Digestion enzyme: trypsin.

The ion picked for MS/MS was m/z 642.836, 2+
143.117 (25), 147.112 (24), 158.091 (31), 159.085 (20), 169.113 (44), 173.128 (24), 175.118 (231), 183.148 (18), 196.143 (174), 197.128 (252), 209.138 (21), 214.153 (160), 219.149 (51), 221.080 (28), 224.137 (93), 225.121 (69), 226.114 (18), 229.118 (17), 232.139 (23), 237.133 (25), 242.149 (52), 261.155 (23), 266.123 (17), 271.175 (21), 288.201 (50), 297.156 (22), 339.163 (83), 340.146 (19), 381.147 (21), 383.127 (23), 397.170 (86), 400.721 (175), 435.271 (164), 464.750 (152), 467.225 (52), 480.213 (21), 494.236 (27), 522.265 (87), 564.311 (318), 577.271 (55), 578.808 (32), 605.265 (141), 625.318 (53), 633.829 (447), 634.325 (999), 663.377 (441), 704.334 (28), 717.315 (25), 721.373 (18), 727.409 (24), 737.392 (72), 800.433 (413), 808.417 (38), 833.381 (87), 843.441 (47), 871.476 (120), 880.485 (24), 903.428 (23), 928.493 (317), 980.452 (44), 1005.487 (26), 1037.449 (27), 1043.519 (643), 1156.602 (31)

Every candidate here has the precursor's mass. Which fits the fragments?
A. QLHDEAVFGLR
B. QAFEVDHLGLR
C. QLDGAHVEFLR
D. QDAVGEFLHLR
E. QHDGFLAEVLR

Candidate C. b and y ions matched in the spectrum: 8 for A, 4 for B, 15 for C, 5 for D and 6 for E.

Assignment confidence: 99%
Fragment ions: 158.091 is y1-NH3, 175.118 is y1, 209.138 is int HV-CO, 214.153 is a2, 224.137 is b2-H2O, 225.121 is b2-NH3, 229.118 is int LD, 237.133 is int HV, 242.149 is b2, 266.123 is int GAH, 271.175 is y2-NH3, 288.201 is y2, 339.163 is b3-H2O, 340.146 is b3-NH3, 381.147 is int DGAH, 397.170 is b4-NH3, 400.721 is y6++, 435.271 is y3, 464.750 is y8++, 467.225 is b5-H2O, 522.265 is y9++, 564.311 is y4, 578.808 is y10++, 605.265 is b6-NH3, 633.829 is parent-H2O++, 634.325 is parent-NH3++, 663.377 is y5, 704.334 is b7-NH3, 800.433 is y6, 833.381 is b8-NH3, 871.476 is y7, 928.493 is y8, 1043.519 is y9, 1156.602 is y10